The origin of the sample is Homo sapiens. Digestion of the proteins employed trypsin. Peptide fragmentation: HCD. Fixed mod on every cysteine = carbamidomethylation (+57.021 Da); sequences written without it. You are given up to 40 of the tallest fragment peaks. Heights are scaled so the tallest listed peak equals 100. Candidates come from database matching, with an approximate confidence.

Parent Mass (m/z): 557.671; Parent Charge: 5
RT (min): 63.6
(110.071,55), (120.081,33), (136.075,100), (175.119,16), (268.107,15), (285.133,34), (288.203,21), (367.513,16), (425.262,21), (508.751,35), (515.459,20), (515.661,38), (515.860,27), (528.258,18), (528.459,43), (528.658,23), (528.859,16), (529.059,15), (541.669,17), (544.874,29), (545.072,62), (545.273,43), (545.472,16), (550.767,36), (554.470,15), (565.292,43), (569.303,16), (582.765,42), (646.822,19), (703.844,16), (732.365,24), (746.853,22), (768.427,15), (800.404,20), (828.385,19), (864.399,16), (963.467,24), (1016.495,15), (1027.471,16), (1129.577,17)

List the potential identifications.
FHDRPVTYLYNTLHYYEM(ox)HLR
Estimated probability: 0.99

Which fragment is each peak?
175.12: y1, 288.20: y2, 425.26: y3, 864.40: y6, 1027.47: y7, 582.77: y8²⁺, 746.85: y11²⁺, 828.39: y12²⁺, 528.26: y20⁵⁺, 285.13: b2, 1016.50: b8, 508.75: b8²⁺, 1129.58: b9, 565.29: b9²⁺, 646.82: b10²⁺, 703.84: b11²⁺, 800.40: y6-CH4SO, 963.47: y7-CH4SO, 550.77: y8-CH4SO²⁺, 544.87: precursor-CH4SO⁵⁺, 110.07: immonium H, 120.08: immonium F, 136.08: immonium Y, 528.46: y20⁵⁺ isotope, 528.66: y20⁵⁺ 2nd isotope, 528.86: y20⁵⁺ 3rd isotope, 545.07: precursor-CH4SO⁵⁺ isotope, 545.27: precursor-CH4SO⁵⁺ 2nd isotope, 545.47: precursor-CH4SO⁵⁺ 3rd isotope